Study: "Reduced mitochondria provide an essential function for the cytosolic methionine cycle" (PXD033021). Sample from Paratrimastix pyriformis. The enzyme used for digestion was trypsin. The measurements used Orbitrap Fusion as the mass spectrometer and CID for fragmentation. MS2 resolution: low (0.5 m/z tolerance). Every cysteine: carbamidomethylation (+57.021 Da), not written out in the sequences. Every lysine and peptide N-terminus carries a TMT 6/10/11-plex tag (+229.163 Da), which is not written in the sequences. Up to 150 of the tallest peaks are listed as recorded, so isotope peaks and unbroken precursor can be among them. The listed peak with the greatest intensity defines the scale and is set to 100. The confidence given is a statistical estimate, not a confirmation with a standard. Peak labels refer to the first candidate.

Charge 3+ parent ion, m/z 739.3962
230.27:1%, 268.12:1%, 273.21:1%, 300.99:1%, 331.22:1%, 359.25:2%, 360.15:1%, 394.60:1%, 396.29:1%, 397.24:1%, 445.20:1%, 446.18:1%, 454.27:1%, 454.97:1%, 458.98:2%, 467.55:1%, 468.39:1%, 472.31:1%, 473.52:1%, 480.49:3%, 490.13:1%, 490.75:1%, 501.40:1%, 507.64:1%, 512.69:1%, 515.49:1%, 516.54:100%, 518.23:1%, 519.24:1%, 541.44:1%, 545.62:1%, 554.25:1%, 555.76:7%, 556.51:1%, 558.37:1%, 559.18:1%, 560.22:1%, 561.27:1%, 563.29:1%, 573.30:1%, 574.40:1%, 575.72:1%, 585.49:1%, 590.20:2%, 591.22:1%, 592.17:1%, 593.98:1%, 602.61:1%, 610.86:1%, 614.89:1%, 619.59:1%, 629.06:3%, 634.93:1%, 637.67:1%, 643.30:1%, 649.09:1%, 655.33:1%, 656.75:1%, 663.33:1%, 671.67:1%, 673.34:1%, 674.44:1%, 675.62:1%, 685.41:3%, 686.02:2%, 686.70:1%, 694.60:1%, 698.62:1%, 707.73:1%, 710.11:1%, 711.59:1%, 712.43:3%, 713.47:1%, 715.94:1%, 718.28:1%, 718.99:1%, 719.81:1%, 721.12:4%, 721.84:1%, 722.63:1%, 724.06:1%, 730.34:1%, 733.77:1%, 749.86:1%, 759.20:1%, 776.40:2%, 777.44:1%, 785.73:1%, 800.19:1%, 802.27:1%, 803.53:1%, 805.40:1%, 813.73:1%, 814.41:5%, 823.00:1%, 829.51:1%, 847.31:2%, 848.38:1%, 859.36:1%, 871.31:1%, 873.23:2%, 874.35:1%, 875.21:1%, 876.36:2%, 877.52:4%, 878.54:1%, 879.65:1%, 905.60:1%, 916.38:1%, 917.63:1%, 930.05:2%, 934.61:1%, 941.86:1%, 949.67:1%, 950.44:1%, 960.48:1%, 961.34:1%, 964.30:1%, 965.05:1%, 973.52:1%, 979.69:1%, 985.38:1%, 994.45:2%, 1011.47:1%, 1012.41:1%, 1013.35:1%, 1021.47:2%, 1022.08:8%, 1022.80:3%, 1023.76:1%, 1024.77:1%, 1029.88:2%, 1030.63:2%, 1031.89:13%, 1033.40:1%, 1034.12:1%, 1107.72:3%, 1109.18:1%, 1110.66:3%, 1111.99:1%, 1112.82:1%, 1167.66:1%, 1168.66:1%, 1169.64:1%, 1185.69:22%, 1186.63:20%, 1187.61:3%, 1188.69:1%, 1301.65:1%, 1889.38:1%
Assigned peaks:
ion	m/z
b5^2	516.54
y10	1185.69
y10 isotope	1186.63
b5	1031.89
b11^2	814.41
b9^2	721.12
b6-H2O	1110.66
b7^2	629.06
b8^2	685.41
y4	590.20
y7	847.31
y13^2	873.23
b14^2	1021.47
y7 isotope	848.38
y4 isotope	591.22
Shortlist: {"ELSKDPQLAGENWDR": "99%"}
Calculated monoisotopic mass: 2215.1639 Da
Matched intensity: 62%
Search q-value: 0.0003
Source protein: KRR1 small subunit processome component (PAPYR_3684, A0ABQ8UPA3)
Observed mass: 2215.167 Da
Residues whose order the peaks leave open: E1-L2, S3-D5, P6-Q7, G10-E11, N12-D14